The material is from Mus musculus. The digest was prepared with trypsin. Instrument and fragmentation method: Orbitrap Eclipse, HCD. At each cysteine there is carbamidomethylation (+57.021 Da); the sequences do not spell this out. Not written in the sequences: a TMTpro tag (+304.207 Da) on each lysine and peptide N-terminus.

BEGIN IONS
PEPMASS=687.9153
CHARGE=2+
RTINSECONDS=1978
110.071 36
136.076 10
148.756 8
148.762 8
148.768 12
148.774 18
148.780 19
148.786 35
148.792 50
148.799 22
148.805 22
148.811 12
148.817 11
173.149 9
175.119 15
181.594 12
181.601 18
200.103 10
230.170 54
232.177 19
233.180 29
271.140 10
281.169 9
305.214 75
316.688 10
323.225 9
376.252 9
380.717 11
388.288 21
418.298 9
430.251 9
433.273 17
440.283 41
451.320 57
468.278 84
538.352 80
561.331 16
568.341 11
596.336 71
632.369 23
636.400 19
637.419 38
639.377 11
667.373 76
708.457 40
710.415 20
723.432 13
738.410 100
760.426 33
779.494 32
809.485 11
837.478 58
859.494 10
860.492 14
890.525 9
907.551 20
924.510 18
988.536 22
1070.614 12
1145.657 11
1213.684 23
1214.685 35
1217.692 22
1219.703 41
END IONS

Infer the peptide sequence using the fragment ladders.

At charge 2+, a precursor m/z of 687.9153 gives a neutral mass of 1373.816 Da.

y ladder, read from the C-terminal end, beginning with water plus a proton (19.018):
y1 451.320: +432.302 = K(+304.21)
y2 538.352: +87.032 = S
y3 637.419: +99.067 = V
y4 708.457: +71.038 = A
y5 779.494: +71.037 = A
y6 907.551: +128.057 = Q
From the final y ion to the whole peptide (MH+): 467.27 = Y with the terminal +304.21

The b ions, taken from the N-terminus, build up from a proton (1.007):
b1 468.278: +467.271 = Y with the terminal +304.21
b2 596.336: +128.058 = Q
b3 667.373: +71.037 = A
b4 738.410: +71.037 = A
b5 837.478: +99.068 = V
b6 924.510: +87.032 = S
MH+ less water exceeds the last b ion by 432.30, corresponding to K(+304.21)

Peptide match YQAAVSK; calc. mass 1373.816 Da.

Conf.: 99%
Annotation:
738.410,b4
468.278,b1
538.352,y2
667.373,b3
305.214,cleaved tag
596.336,b2
837.478,b5
451.320,y1
440.283,a1
708.457,y4
637.419,y3
779.494,y5
710.415,a4
907.551,y6
924.510,b6
639.377,a3
568.341,a2
809.485,a5
271.140,internal-QAA
200.103,internal-QA
136.076,immonium Y
890.525,y6-NH3